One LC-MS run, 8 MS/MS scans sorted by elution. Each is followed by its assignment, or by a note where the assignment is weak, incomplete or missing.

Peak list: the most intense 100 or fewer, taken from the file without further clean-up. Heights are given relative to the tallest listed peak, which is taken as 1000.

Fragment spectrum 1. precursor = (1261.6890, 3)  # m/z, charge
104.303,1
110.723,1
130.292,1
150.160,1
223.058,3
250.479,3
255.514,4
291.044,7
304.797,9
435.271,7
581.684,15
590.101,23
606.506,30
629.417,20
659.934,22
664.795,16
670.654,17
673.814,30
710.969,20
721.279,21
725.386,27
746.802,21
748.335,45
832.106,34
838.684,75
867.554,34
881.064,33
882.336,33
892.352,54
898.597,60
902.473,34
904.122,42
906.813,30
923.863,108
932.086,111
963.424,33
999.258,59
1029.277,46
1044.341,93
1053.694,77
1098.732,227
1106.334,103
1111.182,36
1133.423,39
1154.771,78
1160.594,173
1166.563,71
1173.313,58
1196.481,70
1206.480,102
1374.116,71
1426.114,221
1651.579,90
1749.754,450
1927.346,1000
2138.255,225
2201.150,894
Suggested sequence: unidentified

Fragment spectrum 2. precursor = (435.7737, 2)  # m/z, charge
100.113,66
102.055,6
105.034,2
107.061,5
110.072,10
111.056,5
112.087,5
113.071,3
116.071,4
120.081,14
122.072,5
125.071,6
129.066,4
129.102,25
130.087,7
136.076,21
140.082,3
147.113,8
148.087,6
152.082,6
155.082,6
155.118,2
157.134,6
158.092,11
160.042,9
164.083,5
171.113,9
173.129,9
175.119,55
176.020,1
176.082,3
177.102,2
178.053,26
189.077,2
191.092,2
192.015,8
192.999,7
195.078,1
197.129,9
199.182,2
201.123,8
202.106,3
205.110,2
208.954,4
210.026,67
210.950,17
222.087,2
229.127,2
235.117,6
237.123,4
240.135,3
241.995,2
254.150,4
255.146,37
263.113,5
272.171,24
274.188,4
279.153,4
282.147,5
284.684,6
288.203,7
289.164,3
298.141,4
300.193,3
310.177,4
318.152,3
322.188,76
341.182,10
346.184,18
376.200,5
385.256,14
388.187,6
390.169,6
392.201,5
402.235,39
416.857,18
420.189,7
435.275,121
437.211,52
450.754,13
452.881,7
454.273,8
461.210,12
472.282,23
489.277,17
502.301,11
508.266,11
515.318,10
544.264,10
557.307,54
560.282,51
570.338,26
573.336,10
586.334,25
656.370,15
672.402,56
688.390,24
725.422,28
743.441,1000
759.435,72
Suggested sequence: LLATSPLR
Reliability: moderate, 80%
Peaks accounted for: 175.119 [y1], 288.203 [y2], 385.256 [y3], 472.282 [y4], 573.336 [y5], 158.092 [y1-NH3], 454.273 [y4-H2O], 199.182 [a2], 112.087 [Imm-R-NH3]

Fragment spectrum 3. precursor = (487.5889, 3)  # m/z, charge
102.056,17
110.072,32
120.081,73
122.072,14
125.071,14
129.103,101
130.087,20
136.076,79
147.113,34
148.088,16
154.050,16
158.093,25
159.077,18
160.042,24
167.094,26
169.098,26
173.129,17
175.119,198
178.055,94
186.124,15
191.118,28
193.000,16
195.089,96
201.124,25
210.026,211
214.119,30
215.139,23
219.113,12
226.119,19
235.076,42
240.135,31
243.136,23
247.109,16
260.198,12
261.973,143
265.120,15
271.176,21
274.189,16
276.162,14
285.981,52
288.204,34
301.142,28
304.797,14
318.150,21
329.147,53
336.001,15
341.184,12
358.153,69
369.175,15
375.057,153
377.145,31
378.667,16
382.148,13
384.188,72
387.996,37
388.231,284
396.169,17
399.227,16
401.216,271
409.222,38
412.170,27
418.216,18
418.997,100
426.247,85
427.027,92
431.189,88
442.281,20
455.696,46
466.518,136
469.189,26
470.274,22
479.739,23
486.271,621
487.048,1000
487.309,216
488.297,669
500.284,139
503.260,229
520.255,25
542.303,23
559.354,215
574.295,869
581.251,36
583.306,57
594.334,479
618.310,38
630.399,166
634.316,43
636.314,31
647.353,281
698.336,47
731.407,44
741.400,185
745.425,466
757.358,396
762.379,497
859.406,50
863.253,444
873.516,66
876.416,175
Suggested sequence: GHYTEKDAASLIR
Reliability: strong, 90%
Peaks accounted for: 175.119 [y1], 288.204 [y2], 559.354 [y5], 630.399 [y6], 745.425 [y7], 873.516 [y8], 195.089 [b2], 358.153 [b3], 158.093 [y1-NH3], 271.176 [y2-NH3], 698.336 [b6-H2O], 167.094 [a2], 102.056 [Imm-E], 110.072 [Imm-H], 136.076 [Imm-Y]

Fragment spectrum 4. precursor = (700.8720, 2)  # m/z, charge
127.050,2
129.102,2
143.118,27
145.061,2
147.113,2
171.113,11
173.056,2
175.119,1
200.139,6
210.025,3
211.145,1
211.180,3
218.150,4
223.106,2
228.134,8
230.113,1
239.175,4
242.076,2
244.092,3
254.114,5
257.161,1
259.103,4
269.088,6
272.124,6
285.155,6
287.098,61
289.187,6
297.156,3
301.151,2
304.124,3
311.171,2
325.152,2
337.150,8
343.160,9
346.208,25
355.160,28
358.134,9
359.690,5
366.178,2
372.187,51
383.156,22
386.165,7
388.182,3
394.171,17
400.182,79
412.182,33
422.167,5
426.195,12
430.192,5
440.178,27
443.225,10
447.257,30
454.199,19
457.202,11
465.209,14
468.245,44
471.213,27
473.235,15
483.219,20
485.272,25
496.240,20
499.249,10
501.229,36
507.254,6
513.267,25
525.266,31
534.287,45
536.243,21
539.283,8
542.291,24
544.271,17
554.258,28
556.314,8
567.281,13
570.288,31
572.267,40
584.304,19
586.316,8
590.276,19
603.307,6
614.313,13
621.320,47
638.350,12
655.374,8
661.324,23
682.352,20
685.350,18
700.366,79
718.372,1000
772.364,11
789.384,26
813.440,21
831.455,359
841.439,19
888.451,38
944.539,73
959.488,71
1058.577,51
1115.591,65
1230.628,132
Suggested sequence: no reliable match

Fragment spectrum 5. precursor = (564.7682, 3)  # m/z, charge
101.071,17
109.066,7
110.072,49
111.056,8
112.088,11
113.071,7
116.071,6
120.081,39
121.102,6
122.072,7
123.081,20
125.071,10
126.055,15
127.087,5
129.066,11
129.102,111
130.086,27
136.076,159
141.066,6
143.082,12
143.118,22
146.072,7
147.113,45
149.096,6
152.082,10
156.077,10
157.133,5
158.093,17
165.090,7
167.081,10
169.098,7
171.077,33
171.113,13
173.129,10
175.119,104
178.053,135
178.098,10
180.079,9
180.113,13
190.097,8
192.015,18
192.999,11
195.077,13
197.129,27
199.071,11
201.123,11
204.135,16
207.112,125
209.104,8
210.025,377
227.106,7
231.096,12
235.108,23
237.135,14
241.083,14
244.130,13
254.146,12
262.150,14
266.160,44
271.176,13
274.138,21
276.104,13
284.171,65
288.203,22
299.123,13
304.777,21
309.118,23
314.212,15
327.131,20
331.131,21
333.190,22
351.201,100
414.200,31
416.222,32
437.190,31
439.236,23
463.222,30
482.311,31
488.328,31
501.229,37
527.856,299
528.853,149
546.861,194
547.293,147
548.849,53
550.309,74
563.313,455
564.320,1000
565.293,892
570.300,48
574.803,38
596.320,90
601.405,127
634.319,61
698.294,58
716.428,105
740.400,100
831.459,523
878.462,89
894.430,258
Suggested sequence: no confident match

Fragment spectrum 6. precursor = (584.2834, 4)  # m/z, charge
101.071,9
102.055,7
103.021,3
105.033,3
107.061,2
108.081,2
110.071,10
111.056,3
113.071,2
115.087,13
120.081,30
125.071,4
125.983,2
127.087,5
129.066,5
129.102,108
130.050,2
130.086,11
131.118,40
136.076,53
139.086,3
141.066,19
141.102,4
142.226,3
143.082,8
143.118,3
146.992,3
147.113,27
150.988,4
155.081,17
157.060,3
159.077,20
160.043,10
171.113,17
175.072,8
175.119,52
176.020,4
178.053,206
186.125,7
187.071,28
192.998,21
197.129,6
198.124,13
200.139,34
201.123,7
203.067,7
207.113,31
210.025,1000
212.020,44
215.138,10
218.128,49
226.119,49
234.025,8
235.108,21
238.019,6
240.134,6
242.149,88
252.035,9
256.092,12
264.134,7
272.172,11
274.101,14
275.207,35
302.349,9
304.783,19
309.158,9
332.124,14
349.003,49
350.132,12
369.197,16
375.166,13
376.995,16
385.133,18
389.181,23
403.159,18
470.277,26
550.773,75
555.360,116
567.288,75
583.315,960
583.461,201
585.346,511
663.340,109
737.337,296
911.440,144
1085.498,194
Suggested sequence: LQADSFAKPQYSSTM[Oxidation]DC[Carbamidomethyl]LKK
Reliability: strong, 90%
Peaks accounted for: 147.113 [y1], 275.207 [y2], 663.340 [y5], 911.440 [y7], 1085.498 [y9], 737.337 [y12++], 242.149 [b2], 129.102 [y1-H2O], 130.086 [y1-NH3], 256.092 [int. ADS-H2O], 274.101 [int. ADS], 332.124 [int. DSF-H2O], 350.132 [int. DSF], 389.181 [int. PQY], 101.071 [Imm-Q], 120.081 [Imm-F], 136.076 [Imm-Y]

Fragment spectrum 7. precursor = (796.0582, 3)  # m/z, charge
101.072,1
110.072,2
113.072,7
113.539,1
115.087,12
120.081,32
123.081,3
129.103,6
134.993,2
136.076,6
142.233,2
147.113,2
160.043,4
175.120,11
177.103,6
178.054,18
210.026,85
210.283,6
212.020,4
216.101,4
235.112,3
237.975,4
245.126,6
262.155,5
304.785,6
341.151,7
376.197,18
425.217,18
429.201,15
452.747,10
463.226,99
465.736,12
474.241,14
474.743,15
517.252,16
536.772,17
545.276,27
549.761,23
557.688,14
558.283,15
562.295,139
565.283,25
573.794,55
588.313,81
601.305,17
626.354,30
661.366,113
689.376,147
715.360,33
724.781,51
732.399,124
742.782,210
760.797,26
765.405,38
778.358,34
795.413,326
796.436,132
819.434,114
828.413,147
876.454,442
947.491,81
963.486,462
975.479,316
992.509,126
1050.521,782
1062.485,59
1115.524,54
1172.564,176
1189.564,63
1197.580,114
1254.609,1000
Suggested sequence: no reliable match

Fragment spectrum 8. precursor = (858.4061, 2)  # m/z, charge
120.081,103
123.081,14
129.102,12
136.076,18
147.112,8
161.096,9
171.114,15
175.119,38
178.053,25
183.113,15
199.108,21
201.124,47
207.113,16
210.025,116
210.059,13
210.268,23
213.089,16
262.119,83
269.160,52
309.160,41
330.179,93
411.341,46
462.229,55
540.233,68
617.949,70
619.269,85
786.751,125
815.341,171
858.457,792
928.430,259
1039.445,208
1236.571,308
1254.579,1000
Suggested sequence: LSFNPTQLEEQC[Carbamidomethyl]HI
Reliability: strong, 90%
Peaks accounted for: 269.160 [y2], 815.341 [y6], 928.430 [y7], 1254.579 [y10], 201.124 [b2], 462.229 [b4], 540.233 [y4-NH3], 1039.445 [y8-NH3], 1236.571 [y10-H2O], 619.269 [y10-NH3++], 183.113 [b2-H2O], 330.179 [b3-H2O], 171.114 [int. PT-CO], 199.108 [int. PT], 262.119 [int. FN], 120.081 [Imm-F]

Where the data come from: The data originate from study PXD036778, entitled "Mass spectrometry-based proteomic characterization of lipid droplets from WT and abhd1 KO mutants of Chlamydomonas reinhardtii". Sample from Chlamydomonas reinhardtii. Lipid droplets isolated by sucrose gradient flotation from French-press lysed N-starved cells, detergent and salt washed, trypsin digested, nanoLC-MS/MS on Q Exactive HF, label-free. Experimental condition: material: isolated lipid droplets; treatment: nitrogen starvation; genotype: abhd1-2 knockout. The protease here was trypsin. The experiment used Q Exactive HF as its mass spectrometer.